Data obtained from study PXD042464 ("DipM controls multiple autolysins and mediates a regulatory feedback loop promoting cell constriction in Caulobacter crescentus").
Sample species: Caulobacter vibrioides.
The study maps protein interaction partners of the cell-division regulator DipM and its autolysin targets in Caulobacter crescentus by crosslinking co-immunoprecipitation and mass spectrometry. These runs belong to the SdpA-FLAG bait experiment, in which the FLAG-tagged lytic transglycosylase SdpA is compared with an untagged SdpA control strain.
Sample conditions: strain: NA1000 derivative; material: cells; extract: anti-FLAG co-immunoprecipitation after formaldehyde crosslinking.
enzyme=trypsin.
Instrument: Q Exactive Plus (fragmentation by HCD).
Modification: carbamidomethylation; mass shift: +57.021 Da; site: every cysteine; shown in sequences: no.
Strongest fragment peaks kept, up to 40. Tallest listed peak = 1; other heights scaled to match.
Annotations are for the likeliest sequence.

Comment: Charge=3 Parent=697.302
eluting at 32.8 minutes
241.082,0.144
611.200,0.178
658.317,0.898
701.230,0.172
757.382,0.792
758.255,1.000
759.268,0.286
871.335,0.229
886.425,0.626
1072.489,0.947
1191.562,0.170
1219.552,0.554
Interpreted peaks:
b6	658.32
y6	701.23
b7	757.38
y7	758.26
y8	871.34
b8	886.43
b10	1072.49
a11	1191.56
b11	1219.55
Proposed sequence: RVSEADVEEGFIGADDHDE
Posterior probability: 0.90
Mods: none | Elemental formula: C86H128N24O37 | Monoisotopic mass: 2088.8872 Da | Species: Caulobacter vibrioides | Termini: one end was not made by the enzyme